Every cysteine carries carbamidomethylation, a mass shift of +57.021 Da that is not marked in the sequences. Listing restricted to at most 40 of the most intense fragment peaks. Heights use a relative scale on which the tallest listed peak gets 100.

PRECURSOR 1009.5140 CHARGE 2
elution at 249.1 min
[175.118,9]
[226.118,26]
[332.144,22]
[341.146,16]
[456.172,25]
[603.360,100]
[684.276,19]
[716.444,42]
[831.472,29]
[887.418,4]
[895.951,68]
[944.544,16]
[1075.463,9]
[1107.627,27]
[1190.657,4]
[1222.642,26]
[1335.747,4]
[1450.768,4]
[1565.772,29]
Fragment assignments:
  175.118 y1
  603.360 y5
  716.444 y6
  831.472 y7
  944.544 y8
  1107.627 y9
  1222.642 y10
  1450.768 y12
  1565.772 y13
  895.951 y15++
  226.118 int(PQ)
  341.146 int(PQD)
  456.172 int(PQDD)
Proposed peptides:
#1 LNPQDDLDYLDIPAFLR (99%)
PTMs: none
Chemical formula: C92H140N22O29
Intensity explained: 87%
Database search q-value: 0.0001
Protein: Cell division protein FtsZ (ftsZ, Q59692)
Position in protein: 378-394
Order not fixed by the main ion series: L1-N2, P3-Q4, D6-L7, P13-L16

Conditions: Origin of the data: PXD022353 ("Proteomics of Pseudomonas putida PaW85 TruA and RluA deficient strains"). This sample is of Pseudomonas putida KT2440 origin. Experimental condition: strain: PaW85 (KT2440 isogenic); material: whole cells; genotype: truA deletion; medium: M9 glucose + casamino acids; time: mid-log phase. The proteins were cleaved with trypsin. Recorded on LTQ Orbitrap XL.